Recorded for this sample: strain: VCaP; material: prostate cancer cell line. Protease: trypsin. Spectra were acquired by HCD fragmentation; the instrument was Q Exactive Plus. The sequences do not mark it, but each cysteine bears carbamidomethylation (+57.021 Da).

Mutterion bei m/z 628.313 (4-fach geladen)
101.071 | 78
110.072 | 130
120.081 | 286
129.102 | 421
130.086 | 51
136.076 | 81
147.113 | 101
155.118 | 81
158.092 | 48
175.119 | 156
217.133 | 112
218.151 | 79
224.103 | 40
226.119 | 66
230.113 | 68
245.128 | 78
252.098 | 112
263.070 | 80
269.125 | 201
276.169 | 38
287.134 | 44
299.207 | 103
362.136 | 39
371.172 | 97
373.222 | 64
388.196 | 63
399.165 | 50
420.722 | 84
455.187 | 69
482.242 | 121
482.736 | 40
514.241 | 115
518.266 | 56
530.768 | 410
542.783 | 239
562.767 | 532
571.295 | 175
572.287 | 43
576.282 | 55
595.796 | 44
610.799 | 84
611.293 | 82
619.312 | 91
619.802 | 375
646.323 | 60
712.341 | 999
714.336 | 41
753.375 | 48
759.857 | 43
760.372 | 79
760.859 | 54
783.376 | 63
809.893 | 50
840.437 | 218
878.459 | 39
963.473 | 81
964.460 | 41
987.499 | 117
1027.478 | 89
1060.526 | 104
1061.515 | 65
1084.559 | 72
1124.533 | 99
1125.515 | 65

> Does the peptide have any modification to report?
Yes. Reportable: oxidation on M16.

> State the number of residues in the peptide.
22 residues.

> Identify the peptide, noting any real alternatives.
1. KVAPQNDSFGTQLPPM(ox)HQQQSR, probability 99%

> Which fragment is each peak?
562.77  y9++
530.77  y9-CH4SO++
120.08  immonium F
840.44  b8
269.13  internal GTQ-H2O
175.12  y1
110.07  immonium H
482.24  y8-CH4SO++
987.50  b9
514.24  y8++
1060.53  y9-CH4SO
299.21  b3
1124.53  y9
619.31  y10++
1027.48  y8
420.72  b8++
610.80  y10-NH3++
963.47  y8-CH4SO
101.07  immonium Q
245.13  y2-NH3
455.19  internal PQND
783.38  y6
646.32  y5
518.27  y4
158.09  y1-NH3
753.38  b7
287.13  internal GTQ